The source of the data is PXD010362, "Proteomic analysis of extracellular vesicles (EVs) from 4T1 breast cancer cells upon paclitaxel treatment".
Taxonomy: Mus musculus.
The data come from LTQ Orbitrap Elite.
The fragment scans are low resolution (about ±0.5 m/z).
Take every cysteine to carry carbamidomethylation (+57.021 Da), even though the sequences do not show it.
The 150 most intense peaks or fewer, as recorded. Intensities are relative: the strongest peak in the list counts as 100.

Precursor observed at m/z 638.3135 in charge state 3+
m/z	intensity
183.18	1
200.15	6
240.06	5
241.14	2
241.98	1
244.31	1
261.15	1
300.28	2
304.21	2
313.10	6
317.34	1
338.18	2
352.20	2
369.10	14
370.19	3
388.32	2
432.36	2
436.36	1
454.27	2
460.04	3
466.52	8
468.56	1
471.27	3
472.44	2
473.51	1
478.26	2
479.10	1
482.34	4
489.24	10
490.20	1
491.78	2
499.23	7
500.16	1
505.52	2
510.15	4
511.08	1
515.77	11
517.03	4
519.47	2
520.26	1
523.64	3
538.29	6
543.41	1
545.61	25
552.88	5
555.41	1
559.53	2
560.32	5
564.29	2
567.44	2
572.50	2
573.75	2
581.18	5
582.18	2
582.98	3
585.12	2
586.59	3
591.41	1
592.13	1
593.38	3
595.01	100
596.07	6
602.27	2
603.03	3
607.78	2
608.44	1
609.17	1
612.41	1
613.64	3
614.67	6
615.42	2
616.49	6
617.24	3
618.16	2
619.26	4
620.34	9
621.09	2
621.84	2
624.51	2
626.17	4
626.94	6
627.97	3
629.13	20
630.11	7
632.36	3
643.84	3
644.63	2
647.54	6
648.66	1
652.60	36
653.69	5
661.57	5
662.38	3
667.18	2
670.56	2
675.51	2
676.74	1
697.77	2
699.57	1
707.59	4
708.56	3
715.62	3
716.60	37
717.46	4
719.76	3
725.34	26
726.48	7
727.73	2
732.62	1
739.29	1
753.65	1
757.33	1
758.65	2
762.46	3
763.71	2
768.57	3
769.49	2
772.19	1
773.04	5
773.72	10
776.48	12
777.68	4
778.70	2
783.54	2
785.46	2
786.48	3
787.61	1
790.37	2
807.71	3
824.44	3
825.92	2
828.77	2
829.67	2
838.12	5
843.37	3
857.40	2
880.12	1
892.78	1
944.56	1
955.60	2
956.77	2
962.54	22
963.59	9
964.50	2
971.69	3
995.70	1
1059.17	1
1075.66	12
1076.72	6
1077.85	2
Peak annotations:
y8 1075.66
y9++ 595.01
b3 300.28
b6 499.23
b8 725.34
b6 iso1 500.16
b8 iso1 726.48
y8 iso1 1076.72
ID: (ac)-ADAAAGEPLPRLCCLEK, 80% / other, 20%
Measured neutral mass: 1911.919 Da